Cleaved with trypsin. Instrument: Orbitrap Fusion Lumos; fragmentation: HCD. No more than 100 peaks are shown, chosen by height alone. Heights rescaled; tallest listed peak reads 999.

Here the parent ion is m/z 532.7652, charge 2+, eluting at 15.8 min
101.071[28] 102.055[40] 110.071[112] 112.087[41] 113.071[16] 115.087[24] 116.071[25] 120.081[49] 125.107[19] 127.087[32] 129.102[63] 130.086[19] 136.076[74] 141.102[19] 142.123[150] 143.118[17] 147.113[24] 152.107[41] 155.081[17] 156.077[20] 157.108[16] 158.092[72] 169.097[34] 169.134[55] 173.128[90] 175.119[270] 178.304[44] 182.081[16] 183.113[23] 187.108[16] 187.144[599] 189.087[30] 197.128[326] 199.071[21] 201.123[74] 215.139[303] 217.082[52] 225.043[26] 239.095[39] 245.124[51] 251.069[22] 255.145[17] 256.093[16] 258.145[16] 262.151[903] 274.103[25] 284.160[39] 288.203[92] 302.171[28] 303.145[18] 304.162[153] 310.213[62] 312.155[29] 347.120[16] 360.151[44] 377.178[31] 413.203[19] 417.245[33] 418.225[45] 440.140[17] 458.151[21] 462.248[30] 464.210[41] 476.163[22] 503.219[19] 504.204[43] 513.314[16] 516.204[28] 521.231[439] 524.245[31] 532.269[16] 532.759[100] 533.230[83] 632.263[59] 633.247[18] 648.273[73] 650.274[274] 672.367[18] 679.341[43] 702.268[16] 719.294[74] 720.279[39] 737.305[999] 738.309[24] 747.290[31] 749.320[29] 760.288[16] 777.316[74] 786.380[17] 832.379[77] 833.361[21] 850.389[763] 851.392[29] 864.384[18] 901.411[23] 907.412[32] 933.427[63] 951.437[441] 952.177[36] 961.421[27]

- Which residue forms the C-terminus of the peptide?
  Arginine, written R.

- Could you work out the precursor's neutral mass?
  The value is 1063.516 Da, the product of (m/z − 1.00728) and 2.

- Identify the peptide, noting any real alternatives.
  ITLSEGSDSR
Probability: 0.99
Other candidates: none found

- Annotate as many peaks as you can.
  102.055 (E immonium); 112.087 (R-17 immonium); 157.108 (y1-18); 158.092 (y1-17); 173.128 (internal-LS-28); 175.119 (y1); 183.113 (internal-LS-18); 187.144 (a2); 189.087 (internal-SE-28); 197.128 (b2-18); 199.071 (internal-SE-18); 201.123 (internal-LS); 215.139 (b2); 217.082 (internal-SE); 245.124 (y2-17); 256.093 (internal-SEG-18); 262.151 (y2); 274.103 (internal-SEG); 284.160 (internal-TLS-18); 302.171 (internal-TLS); 310.213 (b3-18); 347.120 (internal-GSDS); 360.151 (y3-17); 377.178 (y3); 464.210 (y4); 503.219 (y5-18); 504.204 (y5-17); 521.231 (y5); 632.263 (y6-18); 633.247 (y6-17); 650.274 (y6); 719.294 (y7-18); 720.279 (y7-17); 737.305 (y7); 738.309 (y7 iso1); 832.379 (y8-18); 833.361 (y8-17); 850.389 (y8); 851.392 (y8 iso1); 933.427 (y9-18); 951.437 (y9)